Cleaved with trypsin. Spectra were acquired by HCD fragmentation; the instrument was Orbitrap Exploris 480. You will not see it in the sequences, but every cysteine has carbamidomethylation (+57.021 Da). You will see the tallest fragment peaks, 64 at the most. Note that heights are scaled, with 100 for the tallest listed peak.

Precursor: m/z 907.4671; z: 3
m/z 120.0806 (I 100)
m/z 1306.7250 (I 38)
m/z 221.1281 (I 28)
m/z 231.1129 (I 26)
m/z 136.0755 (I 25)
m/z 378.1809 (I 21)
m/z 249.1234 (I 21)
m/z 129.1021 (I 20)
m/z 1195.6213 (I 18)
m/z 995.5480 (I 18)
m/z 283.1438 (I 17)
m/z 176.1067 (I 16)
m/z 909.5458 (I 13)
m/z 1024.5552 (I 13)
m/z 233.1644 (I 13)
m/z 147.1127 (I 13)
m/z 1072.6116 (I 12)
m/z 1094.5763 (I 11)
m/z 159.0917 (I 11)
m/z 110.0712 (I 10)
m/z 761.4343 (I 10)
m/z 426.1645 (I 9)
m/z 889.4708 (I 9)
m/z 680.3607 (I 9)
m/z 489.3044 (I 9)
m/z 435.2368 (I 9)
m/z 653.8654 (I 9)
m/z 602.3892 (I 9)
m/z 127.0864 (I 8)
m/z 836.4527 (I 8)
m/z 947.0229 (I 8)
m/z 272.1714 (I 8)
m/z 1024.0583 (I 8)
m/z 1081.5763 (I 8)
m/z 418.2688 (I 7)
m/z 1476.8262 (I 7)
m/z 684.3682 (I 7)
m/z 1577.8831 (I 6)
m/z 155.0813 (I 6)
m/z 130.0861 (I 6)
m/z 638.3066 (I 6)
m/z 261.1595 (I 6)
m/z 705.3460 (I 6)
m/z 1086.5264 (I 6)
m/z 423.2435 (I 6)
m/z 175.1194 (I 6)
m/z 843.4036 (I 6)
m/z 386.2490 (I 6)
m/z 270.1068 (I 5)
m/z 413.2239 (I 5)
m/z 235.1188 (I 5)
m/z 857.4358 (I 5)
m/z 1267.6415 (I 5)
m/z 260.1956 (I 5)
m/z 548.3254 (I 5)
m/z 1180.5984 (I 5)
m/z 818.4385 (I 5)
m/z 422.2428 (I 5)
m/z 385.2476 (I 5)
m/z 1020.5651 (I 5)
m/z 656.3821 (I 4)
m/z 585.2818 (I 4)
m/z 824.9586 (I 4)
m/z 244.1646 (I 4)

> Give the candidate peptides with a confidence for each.
FTFYDGPPFATGLPHYGHILAGTIK
How sure: 99%
Runners-up: -

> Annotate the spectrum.
immonium H: 110.0712
immonium F: 120.0806
internal GP-CO: 127.0864
y1-H2O: 129.1021
y1-NH3: 130.0861
immonium Y: 136.0755
y1: 147.1127
internal GP: 155.0813
a2: 221.1281
b2-H2O: 231.1129
internal PH: 235.1188
b2: 249.1234
y2: 260.1956
internal DGP: 270.1068
b3-H2O: 378.1809
y4: 418.2688
internal FYD: 426.1645
y5: 489.3044
y6: 602.3892
y12(2+): 653.8654
internal PHYGHI: 705.3460
y16(2+): 824.9586
y9: 909.5458
y18(2+): 947.0229
y19(2+): 995.5480
y20(2+): 1024.0583
y20(2+) 13C: 1024.5552
y10: 1072.6116
y21(2+): 1081.5763
b22(2+): 1180.5984
y12: 1306.7250
y14: 1476.8262
y15: 1577.8831

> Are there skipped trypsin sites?
It has none.